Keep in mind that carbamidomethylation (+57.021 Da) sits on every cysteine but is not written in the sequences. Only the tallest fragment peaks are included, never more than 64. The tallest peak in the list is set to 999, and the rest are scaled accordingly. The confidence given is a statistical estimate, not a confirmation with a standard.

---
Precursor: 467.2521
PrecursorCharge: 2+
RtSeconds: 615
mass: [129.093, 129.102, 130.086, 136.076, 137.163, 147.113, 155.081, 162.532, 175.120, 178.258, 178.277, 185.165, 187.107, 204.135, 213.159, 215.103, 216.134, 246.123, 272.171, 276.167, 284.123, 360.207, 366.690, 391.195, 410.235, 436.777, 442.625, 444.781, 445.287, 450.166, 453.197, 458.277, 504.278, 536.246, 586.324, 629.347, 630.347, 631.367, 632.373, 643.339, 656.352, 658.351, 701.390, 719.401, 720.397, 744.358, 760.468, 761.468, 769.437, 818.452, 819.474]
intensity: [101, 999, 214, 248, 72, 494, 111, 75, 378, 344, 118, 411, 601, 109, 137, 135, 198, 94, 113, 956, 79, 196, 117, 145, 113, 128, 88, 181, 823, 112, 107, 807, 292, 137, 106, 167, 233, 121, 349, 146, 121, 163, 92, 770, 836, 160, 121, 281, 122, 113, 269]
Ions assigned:
175.120 y1 +R
276.167 y2 +T
391.195 y3 +D
504.278 y4 +I
632.373 y5 +K
719.401 y6 +S
360.207 y6²⁺
215.103 b2 +DV
701.390 y6-H2O
284.123 b3-H2O
187.107 a2
Proposed peptide: DVSKIDTR (99%)
Monoisotopic mass: 932.4927 Da
Bond coverage: 6 of 7
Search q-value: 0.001
From protein: 2-Hydroxyacid oxidase 2 (Hao2, Q9NYQ2)
Residues: 54-61
Taxon: Mus musculus
Neutral mass: 932.490 Da
Residues the ladder does not order: D1-V2

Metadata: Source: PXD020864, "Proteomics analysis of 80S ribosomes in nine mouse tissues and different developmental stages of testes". Origin (species): Mus musculus. Digestion protease: trypsin. For these measurements the instrument was Orbitrap Fusion Lumos and fragmentation was done by HCD.